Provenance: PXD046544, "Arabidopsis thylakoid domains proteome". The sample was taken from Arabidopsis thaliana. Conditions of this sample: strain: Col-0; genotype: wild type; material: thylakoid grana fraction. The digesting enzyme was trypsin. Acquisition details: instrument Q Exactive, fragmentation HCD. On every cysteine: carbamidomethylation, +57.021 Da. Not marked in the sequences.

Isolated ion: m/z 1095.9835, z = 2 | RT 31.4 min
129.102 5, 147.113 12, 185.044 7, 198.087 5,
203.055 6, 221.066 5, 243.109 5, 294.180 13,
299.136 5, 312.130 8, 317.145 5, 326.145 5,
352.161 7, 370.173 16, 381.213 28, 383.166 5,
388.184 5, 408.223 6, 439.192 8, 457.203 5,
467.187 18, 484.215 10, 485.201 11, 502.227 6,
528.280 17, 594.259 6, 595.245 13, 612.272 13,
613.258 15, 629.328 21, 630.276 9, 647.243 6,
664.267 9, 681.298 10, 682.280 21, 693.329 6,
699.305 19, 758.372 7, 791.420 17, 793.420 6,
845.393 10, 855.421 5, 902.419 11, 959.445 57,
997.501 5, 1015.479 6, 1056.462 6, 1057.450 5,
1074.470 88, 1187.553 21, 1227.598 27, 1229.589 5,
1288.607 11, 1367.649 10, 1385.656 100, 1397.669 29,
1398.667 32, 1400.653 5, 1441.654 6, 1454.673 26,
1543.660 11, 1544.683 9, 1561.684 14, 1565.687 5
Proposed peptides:
#1 GTGTANQCP[+15.9949]TIDGGSETFSFK (leaning, 75%)
#2 anything else (doubtful, 25%)
Precursor neutral mass: 2189.952 Da
Ion assignments: 1074.470 -> y10, 959.445 -> y9, 381.213 -> y3, 629.328 -> y5, 1187.553 -> y11, 528.280 -> y4, 370.173 -> b5-H2O, 613.258 -> b7-NH3, 1561.684 -> y14, 294.180 -> y2, 612.272 -> b7-H2O, 147.113 -> y1, 902.419 -> y8, 485.201 -> b6-NH3, 1288.607 -> y12, 1543.660 -> y14-H2O, 845.393 -> y7, 484.215 -> b6-H2O, 630.276 -> b7, 758.372 -> y6, 1056.462 -> y10-H2O, 502.227 -> b6, 243.109 -> internal NQ, 198.087 -> b3-H2O, 317.145 -> b4, 299.136 -> b4-H2O, 1057.450 -> y10-NH3, 129.102 -> y1-H2O, 388.184 -> b5